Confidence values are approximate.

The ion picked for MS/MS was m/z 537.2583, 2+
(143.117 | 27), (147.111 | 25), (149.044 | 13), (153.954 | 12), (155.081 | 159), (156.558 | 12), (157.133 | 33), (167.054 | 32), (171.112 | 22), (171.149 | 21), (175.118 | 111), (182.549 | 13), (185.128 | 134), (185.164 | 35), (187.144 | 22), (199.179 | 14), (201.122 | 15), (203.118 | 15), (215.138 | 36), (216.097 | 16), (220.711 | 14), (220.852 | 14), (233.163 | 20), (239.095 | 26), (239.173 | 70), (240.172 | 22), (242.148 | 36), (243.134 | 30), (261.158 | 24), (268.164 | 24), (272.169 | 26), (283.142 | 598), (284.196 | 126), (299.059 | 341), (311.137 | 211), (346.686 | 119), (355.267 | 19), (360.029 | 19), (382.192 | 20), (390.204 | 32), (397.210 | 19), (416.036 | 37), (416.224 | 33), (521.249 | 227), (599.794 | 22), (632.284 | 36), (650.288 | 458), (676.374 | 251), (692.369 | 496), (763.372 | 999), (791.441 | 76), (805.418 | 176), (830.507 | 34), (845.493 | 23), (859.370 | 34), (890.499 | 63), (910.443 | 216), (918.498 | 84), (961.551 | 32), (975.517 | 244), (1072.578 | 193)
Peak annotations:
- y1, 175.118
- y3, 390.204
- y4, 521.249
- y5, 650.288
- y6, 763.372
- y6 2+, 382.192
- y7, 910.443
- b2, 311.137
- y5-H2O, 632.284
- a2, 283.142
- int(LE-CO), 215.138
- int(NT), 216.097
- int(FL-CO), 233.163
- int(LE), 243.134
- int(FL), 261.158
ID: YFLEMNTR
Est. probability: 99%
Protein match: Propionyl-CoA carboxylase alpha chain, mitochondrial (PCCA, P05165)
Precursor neutral mass: 1072.502 Da
Termini: one end was not made by the enzyme
Stretches of unproven order: N6-T7

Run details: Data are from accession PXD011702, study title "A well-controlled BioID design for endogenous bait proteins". Sampled organism(s): Homo sapiens. Conditions of this sample: strain: HCT116; material: cells; treatment: doxorubicin and biotin; dose: doxorubicin 1 µM; biotin 50 µM; time: 24 h; medium: McCoy's 5A with dialyzed FBS; extract: streptavidin enrichment of biotinylated proteins. Cleaved with trypsin. The mass spectrometer was Q Exactive. The software merged each recognised isotope cluster into one peak at charge 1.